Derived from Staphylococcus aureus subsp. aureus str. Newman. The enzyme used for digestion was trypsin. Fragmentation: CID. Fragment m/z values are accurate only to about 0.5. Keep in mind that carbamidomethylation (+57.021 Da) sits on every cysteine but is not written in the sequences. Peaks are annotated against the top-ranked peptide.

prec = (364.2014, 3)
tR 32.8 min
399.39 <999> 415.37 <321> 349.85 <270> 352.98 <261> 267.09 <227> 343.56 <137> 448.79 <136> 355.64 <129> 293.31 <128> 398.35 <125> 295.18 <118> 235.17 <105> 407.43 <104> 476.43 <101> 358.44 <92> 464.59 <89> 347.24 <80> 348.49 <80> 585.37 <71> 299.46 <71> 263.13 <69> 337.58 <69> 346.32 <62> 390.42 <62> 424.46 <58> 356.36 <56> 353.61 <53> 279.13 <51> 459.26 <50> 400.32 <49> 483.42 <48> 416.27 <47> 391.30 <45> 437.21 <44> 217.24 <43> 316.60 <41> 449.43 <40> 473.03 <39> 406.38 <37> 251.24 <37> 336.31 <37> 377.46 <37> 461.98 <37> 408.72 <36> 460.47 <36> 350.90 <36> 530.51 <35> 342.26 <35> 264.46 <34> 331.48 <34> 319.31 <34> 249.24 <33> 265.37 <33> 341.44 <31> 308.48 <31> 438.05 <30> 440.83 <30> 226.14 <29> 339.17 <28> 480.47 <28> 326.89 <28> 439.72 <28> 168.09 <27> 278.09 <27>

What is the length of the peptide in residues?
Residue count: 10.

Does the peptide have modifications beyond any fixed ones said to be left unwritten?
No modifications to list.

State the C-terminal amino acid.
Lysine, written K.

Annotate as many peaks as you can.
y4 = 459.26; b4 = 398.35; b8-H2O 2+ = 407.43; p-H2O 3+ = 358.44

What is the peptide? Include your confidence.
- DKPGYAQAIK	0.98

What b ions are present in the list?
b4.

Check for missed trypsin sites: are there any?
No, none.

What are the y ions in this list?
y4.